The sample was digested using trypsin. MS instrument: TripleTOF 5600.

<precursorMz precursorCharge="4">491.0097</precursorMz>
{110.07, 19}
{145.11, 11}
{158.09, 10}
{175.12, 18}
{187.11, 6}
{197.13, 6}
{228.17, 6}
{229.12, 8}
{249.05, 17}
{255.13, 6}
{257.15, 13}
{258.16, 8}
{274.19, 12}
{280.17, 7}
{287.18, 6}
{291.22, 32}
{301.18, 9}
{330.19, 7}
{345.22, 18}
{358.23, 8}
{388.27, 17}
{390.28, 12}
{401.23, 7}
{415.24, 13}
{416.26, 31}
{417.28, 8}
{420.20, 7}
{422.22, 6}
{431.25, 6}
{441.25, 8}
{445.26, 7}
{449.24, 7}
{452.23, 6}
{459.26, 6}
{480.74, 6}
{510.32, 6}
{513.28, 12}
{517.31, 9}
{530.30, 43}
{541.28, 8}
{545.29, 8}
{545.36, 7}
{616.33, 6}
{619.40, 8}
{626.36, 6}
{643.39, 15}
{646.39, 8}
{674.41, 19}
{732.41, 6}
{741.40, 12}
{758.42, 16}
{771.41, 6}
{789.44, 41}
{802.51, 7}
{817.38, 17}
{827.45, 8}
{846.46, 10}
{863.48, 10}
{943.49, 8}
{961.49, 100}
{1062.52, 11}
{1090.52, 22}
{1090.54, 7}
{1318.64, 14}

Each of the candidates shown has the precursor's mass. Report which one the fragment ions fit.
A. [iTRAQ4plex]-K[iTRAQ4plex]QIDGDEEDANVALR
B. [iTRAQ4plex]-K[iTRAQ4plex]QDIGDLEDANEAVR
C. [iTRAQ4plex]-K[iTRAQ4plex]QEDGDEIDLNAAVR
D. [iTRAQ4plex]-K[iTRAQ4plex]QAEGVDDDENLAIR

Answer: C ([iTRAQ4plex]-K[iTRAQ4plex]QEDGDEIDLNAAVR). Count of matched b and y ions: 5 for A, 4 for B, 14 for C and 2 for D.

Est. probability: 0.99
Annotation:
- 175.12: y(1)+
- 274.19: y(2)+
- 345.22: y(3)+
- 416.26: y(4)+
- 530.30: y(5)+
- 643.39: y(6)+
- 758.42: y(7)+
- 545.36: b(2)+
- 674.41: b(3)+
- 789.44: b(4)+
- 846.46: b(5)+
- 961.49: b(6)+
- 1090.52: b(7)+
- 1318.64: b(9)+
- 158.09: y(1)-NH3+
- 513.28: y(5)-NH3+
- 257.15: y(5)-NH3++
- 626.36: y(6)-NH3+
- 741.40: y(7)-NH3+
- 771.41: b(4)-H2O+
- 943.49: b(6)-H2O+
- 229.12: internal ID
- 145.11: intact tag